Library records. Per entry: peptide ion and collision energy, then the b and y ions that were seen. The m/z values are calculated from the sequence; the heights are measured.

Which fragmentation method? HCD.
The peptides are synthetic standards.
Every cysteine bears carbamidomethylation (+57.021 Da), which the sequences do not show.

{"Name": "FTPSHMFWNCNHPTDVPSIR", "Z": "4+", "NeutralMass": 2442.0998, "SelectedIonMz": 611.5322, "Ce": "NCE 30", "mzs": [1005.9567, 937.4272, 884.4836, 871.9070, 798.3728, 787.4308, 766.0177, 732.3351, 705.3331, 699.9843, 670.9736, 648.3117, 571.3562, 568.2964, 472.2878, 442.7455, 375.2350, 249.1234, 236.6475, 175.1190], "intensities": [4, 38, 54, 37, 30, 4, 12, 100, 29, 25, 31, 4, 22, 3, 31, 18, 3, 39, 4, 5], "ann": ["y16++", "y15++", "y8", "y14++", "y13++", "y7", "y19+++", "y18+++", "y12++", "y17+++", "y16+++", "y11++", "y5", "y10++", "y4", "y8++", "y3", "b2", "y4++", "y1"]}

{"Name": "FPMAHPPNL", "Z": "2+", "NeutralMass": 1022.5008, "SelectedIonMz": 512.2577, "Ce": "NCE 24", "mzs": [892.4134, 876.4396, 778.3705, 681.3177, 648.3464, 584.2650, 577.3093, 447.2061, 446.7104, 440.2504, 438.7234, 390.1971, 376.1689, 343.1976, 245.1284, 132.1019], "intensities": [2, 15, 1, 3, 6, 25, 3, 11, 10, 42, 100, 3, 2, 3, 12, 8], "ann": ["b8", "y8", "b7", "b6", "y6", "b5", "y5", "b4", "b8++", "y4", "y8++", "y7++", "b3", "y3", "b2", "y1"]}

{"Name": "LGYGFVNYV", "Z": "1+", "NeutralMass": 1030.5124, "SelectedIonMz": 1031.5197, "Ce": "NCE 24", "mzs": [918.4356, 914.4407, 861.4141, 751.3774, 698.3508, 641.3293, 637.3344, 538.2660, 494.2609, 395.1925, 391.1976, 334.1761, 281.1496], "intensities": [6, 100, 21, 47, 10, 8, 90, 34, 17, 7, 4, 2, 7], "ann": ["y8", "b8", "y7", "b7", "y6", "y5", "b6", "b5", "y4", "y3", "b4", "b3", "y2"]}

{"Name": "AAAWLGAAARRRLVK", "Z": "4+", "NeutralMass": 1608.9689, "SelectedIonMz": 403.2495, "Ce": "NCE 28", "mzs": [734.4546, 698.9360, 605.8964, 549.3544, 520.8436, 513.6512, 489.9722, 466.2931, 404.2667, 366.5720, 246.1812, 214.1186, 147.1128, 143.0815], "intensities": [1, 13, 61, 45, 4, 43, 100, 43, 20, 4, 1, 3, 14, 22], "ann": ["y13++", "y12++", "y11++", "y10++", "y9++", "y14+++", "y13+++", "y12+++", "y11+++", "y10+++", "y2", "b3", "y1", "b2"]}

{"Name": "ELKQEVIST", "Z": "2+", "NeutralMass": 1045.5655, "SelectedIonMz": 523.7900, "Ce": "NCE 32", "mzs": [927.5146, 840.4825, 804.4462, 727.3985, 628.3301, 499.2875, 371.2289, 364.2029, 320.1816, 243.1339, 207.0975, 120.0655], "intensities": [8, 20, 10, 49, 31, 9, 10, 5, 4, 6, 100, 92], "ann": ["b8", "b7", "y7", "b6", "b5", "b4", "b3", "b6++", "y3", "b2", "y2", "y1"]}

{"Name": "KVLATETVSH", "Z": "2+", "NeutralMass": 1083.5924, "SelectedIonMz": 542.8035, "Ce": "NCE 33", "mzs": [956.5048, 929.5302, 857.4363, 842.4982, 744.3522, 743.4298, 673.3151, 642.3821, 572.2675, 513.3395, 443.2249, 412.2918, 342.1772, 341.2547, 243.1088, 228.1707, 156.0768], "intensities": [5, 2, 19, 1, 12, 2, 10, 1, 4, 1, 9, 3, 9, 5, 49, 10, 100], "ann": ["y9", "b9", "y8", "b8", "y7", "b7", "y6", "b6", "y5", "b5", "y4", "b4", "y3", "b3", "y2", "b2", "y1"]}

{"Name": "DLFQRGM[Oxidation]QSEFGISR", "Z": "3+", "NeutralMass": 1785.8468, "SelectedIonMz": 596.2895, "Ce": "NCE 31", "mzs": [992.4619, 923.4581, 864.4033, 836.4172, 795.3995, 779.8752, 717.3679, 708.3675, 706.3410, 660.3464, 642.3117, 579.3250, 540.2505, 432.2565, 376.1867, 375.2350, 290.1661, 262.1510, 229.1183, 175.1190], "intensities": [5, 7, 9, 5, 21, 100, 10, 40, 45, 7, 15, 54, 4, 38, 5, 5, 3, 9, 34, 16], "ann": ["b8", "y8", "b7", "y14++", "y7", "y13++", "b6", "y6", "y12++", "b5", "y11++", "y5", "b9++", "y4", "b3", "y3", "y5++", "y2", "b2", "y1"]}

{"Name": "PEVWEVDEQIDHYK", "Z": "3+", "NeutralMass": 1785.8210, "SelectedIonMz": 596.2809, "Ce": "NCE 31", "mzs": [1275.5852, 1146.5426, 1047.4741, 932.4472, 855.3883, 845.3914, 803.4046, 780.8701, 740.3614, 739.3333, 731.3359, 675.3461, 641.2930, 638.2962, 573.7749, 562.2620, 524.2407, 512.2504, 447.2350, 402.2060, 326.1711, 310.1761, 227.1026, 147.1128], "intensities": [15, 35, 61, 36, 34, 6, 28, 9, 22, 5, 22, 59, 94, 5, 7, 46, 16, 25, 36, 3, 72, 33, 100, 29], "ann": ["y10", "y9", "y8", "y7", "b7", "y13++", "y6", "y12++", "b6", "b12++", "y11++", "y5", "b5", "y10++", "y9++", "y4", "y8++", "b4", "y3", "y6++", "b3", "y2", "b2", "y1"]}

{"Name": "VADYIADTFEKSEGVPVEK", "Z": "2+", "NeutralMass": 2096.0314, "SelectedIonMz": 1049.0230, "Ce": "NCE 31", "mzs": [1648.8429, 1625.7693, 1535.7588, 1526.7009, 1469.6794, 1464.7217, 1349.6947, 1248.6471, 1125.5099, 1101.5786, 999.4888, 996.4673, 972.5360, 963.9702, 906.4567, 849.3989, 844.4411, 824.9250, 768.3831, 757.4091, 748.3512, 675.3510, 633.3243, 628.3665, 571.3450, 562.2871, 472.2766, 449.2031, 375.2238, 286.1397, 276.1554, 171.1128, 147.1128], "intensities": [2, 2, 10, 2, 2, 5, 6, 6, 2, 4, 2, 3, 6, 1, 2, 4, 11, 2, 4, 3, 4, 2, 3, 8, 2, 9, 100, 24, 5, 45, 24, 6, 8], "ann": ["y15", "b15", "y14", "b14", "b13", "y13", "y12", "y11", "b10", "y10", "y18++", "b9", "y9", "y17++", "y16++", "b8", "y8", "y15++", "y14++", "y7", "b7", "y12++", "b6", "y6", "y5", "b5", "y4", "b4", "y3", "b3", "y2", "b2", "y1"]}

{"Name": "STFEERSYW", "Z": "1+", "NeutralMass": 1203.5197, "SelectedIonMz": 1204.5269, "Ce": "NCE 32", "mzs": [1000.4371, 837.3737, 750.3417, 740.3362, 611.2936, 465.1980], "intensities": [32, 23, 50, 100, 38, 19], "ann": ["b8", "b7", "b6", "y5", "y4", "b4"]}

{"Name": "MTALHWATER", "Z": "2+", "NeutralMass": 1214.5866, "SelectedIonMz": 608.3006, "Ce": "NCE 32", "mzs": [1084.5535, 1041.4822, 983.5057, 912.4686, 811.3920, 799.3846, 740.3549, 662.3256, 542.7803, 492.2565, 476.2463, 456.7379, 405.2092, 400.1959, 304.1616, 304.1326, 233.0954, 175.1190], "intensities": [12, 2, 27, 20, 3, 84, 5, 100, 22, 19, 42, 17, 8, 62, 2, 26, 15, 28], "ann": ["y9", "b9", "y8", "y7", "b7", "y6", "b6", "y5", "y9++", "y8++", "y4", "y7++", "y3", "y6++", "y2", "b3", "b2", "y1"]}

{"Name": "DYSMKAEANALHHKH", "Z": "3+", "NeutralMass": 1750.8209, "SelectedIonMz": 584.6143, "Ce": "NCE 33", "mzs": [1194.5459, 1127.5704, 1081.4619, 1056.5333, 1010.4247, 927.4908, 896.3818, 825.3447, 798.8830, 742.4107, 737.3726, 734.8355, 696.3021, 693.8566, 671.3736, 666.3061, 628.3364, 564.2889, 558.2896, 541.2346, 528.7703, 497.1701, 464.2490, 428.7305, 421.2306, 371.7090, 366.1296, 336.1904, 284.1717, 279.6484, 279.0975, 156.0768], "intensities": [1, 2, 2, 2, 2, 2, 3, 3, 10, 3, 17, 2, 4, 7, 5, 3, 14, 14, 15, 1, 3, 1, 4, 2, 13, 3, 16, 2, 9, 8, 17, 100], "ann": ["b11", "y10", "b10", "y9", "b9", "y8", "b8", "b7", "b14++", "y6", "y13++", "b13++", "b6", "y12++", "y5", "b12++", "y11++", "y10++", "y4", "b10++", "y9++", "b4", "y8++", "y7++", "y3", "y6++", "b3", "y5++", "y2", "y4++", "b2", "y1"]}

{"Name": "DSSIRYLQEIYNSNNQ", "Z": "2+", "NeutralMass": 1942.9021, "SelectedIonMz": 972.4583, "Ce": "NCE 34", "mzs": [1797.8402, 1683.7972, 1569.7544, 1541.7343, 1482.7223, 1368.6794, 1205.6161, 1092.5320, 963.4894, 842.4023, 835.4308, 785.3808, 739.3005, 722.3468, 603.3117, 559.2834, 546.7697, 482.2484, 462.1943, 403.1823, 375.1623, 290.0983, 261.1194, 203.0663, 147.0764], "intensities": [2, 9, 6, 12, 23, 29, 51, 100, 26, 1, 20, 1, 3, 6, 1, 18, 9, 4, 6, 1, 7, 3, 35, 2, 18], "ann": ["b15", "b14", "b13", "y12", "b12", "b11", "b10", "b9", "b8", "b14++", "b7", "b13++", "y6", "b6", "b10++", "b5", "b9++", "b8++", "y4", "b4", "y3", "b3", "y2", "b2", "y1"]}